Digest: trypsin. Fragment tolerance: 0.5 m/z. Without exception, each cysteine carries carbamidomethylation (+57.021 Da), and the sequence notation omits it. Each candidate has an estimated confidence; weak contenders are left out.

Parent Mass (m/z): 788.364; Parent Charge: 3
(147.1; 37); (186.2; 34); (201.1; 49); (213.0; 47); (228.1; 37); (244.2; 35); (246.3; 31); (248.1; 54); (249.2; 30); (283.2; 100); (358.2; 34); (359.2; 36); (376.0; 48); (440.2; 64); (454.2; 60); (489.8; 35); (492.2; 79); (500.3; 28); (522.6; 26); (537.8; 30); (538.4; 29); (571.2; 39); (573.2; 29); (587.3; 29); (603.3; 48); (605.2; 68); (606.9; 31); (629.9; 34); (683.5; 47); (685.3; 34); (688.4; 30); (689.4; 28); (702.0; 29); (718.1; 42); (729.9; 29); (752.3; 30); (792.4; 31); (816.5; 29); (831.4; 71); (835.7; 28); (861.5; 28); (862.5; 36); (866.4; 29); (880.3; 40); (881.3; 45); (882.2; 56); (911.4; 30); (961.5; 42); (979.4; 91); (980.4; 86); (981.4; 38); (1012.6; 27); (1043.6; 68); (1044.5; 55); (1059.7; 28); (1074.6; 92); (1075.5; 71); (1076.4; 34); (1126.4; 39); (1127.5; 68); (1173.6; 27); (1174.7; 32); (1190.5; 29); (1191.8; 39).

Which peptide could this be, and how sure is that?
VKDMEDLENVFYQM[Oxidation]IDETK [firm]

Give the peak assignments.
mz,ion
147.1,y1
228.1,b2
248.1,y2
492.2,y4
522.6,y8 2+
537.8,b9 2+
603.3,b5
605.2,y5
718.1,b6
752.3,y6
831.4,b7
880.3,y7
881.3,y14 2+
1043.6,y8
1044.5,y8 isotope
1074.6,b9
1075.5,b9 isotope
1173.6,b10
1190.5,y9